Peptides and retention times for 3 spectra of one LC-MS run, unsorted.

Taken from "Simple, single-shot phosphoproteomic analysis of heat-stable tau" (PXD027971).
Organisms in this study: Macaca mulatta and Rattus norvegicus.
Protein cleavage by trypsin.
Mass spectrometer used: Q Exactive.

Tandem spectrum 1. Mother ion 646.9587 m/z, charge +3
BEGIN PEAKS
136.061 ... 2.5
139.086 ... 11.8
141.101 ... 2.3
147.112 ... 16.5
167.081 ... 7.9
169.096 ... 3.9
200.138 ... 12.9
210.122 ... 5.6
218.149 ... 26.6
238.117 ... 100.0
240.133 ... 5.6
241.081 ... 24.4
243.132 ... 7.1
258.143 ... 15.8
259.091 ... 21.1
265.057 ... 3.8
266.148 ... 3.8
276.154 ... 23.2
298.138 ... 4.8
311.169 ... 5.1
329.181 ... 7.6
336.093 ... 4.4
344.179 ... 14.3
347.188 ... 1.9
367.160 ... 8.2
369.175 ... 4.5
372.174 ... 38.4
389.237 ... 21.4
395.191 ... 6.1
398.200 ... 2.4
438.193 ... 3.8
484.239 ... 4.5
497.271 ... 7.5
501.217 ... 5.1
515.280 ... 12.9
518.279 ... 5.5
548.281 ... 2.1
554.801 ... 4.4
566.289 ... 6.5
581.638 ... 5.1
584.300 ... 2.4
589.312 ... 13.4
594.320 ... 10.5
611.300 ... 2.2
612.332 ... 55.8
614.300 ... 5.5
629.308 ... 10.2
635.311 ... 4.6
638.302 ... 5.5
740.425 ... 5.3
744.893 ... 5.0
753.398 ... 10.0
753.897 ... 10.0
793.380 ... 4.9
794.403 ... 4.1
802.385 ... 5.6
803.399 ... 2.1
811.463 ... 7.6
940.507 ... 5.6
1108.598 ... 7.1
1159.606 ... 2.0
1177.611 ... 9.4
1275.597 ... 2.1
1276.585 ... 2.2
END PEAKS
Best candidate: S(ph)PAEAKS(ph)PAEAKPPAEAK (0.99)
Peak labels: {"141.101": "internal PA-CO", "147.112": "y1", "167.081": "b2-H3PO4", "169.096": "internal PA", "200.138": "y2-H2O", "218.149": "y2", "238.117": "b3-H3PO4", "258.143": "y5 2+", "265.057": "b2", "266.148": "internal PPA", "298.138": "internal PAE", "329.181": "y3-H2O", "336.093": "b3", "347.188": "y3", "367.160": "b4-H3PO4", "369.175": "internal PAEA", "395.191": "internal PPAE", "438.193": "b5-H3PO4", "497.271": "y5-H2O", "515.280": "y5", "554.801": "y11 2+", "566.289": "b6-H3PO4", "589.312": "y12-H3PO4 2+", "594.320": "y6-H2O", "612.332": "y6", "614.300": "prec-H3PO4 3+", "638.302": "y12 2+", "740.425": "y7", "753.398": "y15-H3PO4 2+", "753.897": "y15-H3PO4 2+ 13C", "793.380": "y15-H2O 2+", "802.385": "y15 2+", "811.463": "y8", "940.507": "y9", "1108.598": "y11", "1177.611": "y12-H3PO4", "1275.597": "y12"}
Recorded at 38.4 min

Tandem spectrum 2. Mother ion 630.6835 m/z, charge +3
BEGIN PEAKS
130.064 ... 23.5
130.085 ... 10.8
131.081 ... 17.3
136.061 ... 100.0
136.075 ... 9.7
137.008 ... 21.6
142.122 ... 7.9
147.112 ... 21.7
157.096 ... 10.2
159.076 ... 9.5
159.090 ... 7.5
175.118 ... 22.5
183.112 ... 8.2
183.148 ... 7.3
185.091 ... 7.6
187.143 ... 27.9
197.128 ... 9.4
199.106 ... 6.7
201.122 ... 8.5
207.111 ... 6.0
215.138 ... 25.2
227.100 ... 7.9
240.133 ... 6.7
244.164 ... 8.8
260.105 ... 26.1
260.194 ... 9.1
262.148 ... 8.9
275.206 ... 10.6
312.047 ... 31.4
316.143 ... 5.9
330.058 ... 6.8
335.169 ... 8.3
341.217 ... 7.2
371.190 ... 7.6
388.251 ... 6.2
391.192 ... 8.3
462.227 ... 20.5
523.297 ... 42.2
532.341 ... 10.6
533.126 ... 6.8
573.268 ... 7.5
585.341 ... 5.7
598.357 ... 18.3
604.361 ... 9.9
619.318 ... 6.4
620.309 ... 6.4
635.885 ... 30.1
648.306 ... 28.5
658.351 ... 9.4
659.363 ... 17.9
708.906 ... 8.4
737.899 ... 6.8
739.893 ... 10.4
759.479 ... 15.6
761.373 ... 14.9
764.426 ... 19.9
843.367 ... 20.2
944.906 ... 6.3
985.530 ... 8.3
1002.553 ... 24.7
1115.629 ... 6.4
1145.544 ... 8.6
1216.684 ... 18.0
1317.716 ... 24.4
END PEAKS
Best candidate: LTMQVTTLNENLGTVKK (0.99)
Peak labels: {"130.085": "y1-NH3", "147.112": "y1", "187.143": "a2", "197.128": "b2-H2O", "215.138": "b2", "275.206": "y2", "532.341": "y5", "659.363": "y12 2+", "708.906": "y13 2+", "759.479": "y7", "764.426": "y14-NH3 2+", "985.530": "y9-NH3", "1002.553": "y9", "1115.629": "y10", "1216.684": "y11", "1317.716": "y12"}
Recorded at 102.3 min

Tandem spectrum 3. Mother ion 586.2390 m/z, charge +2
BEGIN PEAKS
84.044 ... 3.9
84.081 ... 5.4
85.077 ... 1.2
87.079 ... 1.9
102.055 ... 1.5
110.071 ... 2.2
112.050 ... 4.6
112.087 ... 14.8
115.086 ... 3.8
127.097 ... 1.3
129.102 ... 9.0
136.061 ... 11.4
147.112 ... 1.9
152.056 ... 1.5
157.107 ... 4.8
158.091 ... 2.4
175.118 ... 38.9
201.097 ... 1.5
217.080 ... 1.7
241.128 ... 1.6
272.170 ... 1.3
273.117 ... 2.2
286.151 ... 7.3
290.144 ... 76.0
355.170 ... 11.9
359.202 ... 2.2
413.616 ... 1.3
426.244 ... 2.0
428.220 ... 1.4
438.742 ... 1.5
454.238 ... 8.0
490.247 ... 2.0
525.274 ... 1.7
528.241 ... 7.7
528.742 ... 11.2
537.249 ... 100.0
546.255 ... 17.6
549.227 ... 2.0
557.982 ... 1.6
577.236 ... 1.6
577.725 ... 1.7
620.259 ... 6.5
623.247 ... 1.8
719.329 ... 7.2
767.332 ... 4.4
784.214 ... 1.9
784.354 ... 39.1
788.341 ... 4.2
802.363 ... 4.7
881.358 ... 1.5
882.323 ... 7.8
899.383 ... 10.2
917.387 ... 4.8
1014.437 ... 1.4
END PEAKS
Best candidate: RES(ph)VASGDDR (0.99)
Peak labels: {"84.044": "E-H2O immonium", "102.055": "E immonium", "112.087": "R-NH3 immonium", "157.107": "y1-H2O", "158.091": "y1-NH3", "175.118": "y1", "273.117": "y2-NH3", "286.151": "b2", "290.144": "y2", "355.170": "b3-H3PO4", "454.238": "b4-H3PO4", "525.274": "b5-H3PO4", "537.249": "prec-H3PO4 2+", "549.227": "y5", "577.236": "prec-H2O 2+", "577.725": "prec-NH3 2+", "620.259": "y6", "623.247": "b5", "719.329": "y7", "784.354": "b8-H3PO4", "788.341": "y8-H3PO4", "882.323": "b8", "899.383": "b9-H3PO4", "917.387": "y9-H3PO4"}
Recorded at 25.3 min